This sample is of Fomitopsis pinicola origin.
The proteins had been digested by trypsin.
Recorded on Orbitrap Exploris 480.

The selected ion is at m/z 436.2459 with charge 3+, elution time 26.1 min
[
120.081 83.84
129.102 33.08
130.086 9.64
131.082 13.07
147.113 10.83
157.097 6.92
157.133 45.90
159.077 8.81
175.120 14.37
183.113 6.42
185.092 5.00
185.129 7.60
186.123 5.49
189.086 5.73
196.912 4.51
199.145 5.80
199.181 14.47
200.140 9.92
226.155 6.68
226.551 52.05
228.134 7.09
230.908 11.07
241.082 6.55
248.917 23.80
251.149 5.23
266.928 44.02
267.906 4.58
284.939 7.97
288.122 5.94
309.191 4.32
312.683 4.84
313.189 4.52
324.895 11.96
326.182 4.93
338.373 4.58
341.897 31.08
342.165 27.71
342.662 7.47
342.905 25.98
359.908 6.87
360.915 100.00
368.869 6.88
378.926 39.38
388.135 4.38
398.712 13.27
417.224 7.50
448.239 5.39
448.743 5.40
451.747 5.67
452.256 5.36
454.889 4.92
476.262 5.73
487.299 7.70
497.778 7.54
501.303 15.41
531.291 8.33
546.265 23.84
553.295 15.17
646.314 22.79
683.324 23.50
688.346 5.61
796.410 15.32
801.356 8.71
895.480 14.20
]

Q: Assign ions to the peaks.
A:
a2+	157.133
y1+	175.120
b2+	185.129
b3+	313.189
y6++	342.165
y7++	398.712
y4+	417.224
y8++	448.239
y8++ isotope	448.743
y9++	497.778
y5+	546.265
y10-NH3++	553.295
y6+	683.324
y7+	796.410
y8+	895.480

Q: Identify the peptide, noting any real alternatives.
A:
#1 ALQVVLHEQGGR | high, 99%

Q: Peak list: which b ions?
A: b2 and b3.

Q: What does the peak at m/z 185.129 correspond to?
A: The signal at m/z 185.129 is annotated b2+: the first 2 residues (AL), charge 1+.

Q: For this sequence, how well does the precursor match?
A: m/z (calc) = 436.2457; error = +0.4 ppm.